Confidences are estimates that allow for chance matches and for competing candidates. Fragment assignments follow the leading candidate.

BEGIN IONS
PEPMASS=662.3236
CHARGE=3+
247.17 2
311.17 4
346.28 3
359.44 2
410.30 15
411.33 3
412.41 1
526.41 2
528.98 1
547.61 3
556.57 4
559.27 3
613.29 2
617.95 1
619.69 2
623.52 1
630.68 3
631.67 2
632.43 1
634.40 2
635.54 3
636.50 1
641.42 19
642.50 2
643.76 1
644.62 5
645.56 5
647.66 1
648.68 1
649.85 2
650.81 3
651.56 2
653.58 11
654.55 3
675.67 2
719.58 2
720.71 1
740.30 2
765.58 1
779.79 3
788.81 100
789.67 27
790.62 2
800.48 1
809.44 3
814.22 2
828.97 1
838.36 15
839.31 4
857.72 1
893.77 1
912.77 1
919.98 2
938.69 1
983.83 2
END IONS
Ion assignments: y(7) at 719.58 | y(13)(2+) at 675.67 | y(15)(2+) +PE at 788.81 | y(16)(2+) +V at 838.36 | y(16)(3+) at 559.27 | b(2) +M(+15.99)Y at 311.17 | b(3) +V at 410.30 | b(15)(2+) at 814.22 | b(12)-H2O(2+) at 653.58 | b(3) iso1 at 411.33 | y(7) iso1 at 720.71
Suggested sequence: M(+15.99)YVPEGHVVTHGSTDALR [90%]
Mods: oxidation on M1 | Calculated mass: 1983.9473 Da | Share of listed intensity explained: 55% | Bonds covered: 5 of 17 | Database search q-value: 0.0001 | Order taken from the database: M1-Y2, P4-E5, G6-H11, G12-D15, A16-R18

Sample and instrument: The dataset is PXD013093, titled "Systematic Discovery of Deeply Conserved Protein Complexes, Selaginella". Biological source: Selaginella moellendorffii. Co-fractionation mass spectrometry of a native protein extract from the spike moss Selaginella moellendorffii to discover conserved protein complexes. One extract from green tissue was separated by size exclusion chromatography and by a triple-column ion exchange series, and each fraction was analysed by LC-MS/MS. The sample: run type: fraction series; material: green tissue; extract: native protein extract, size exclusion chromatography; fraction: SEC fraction 20. Protein cleavage by trypsin. Measured on Orbitrap Fusion Lumos. Fragment masses are of low resolution, good to about 0.5 m/z.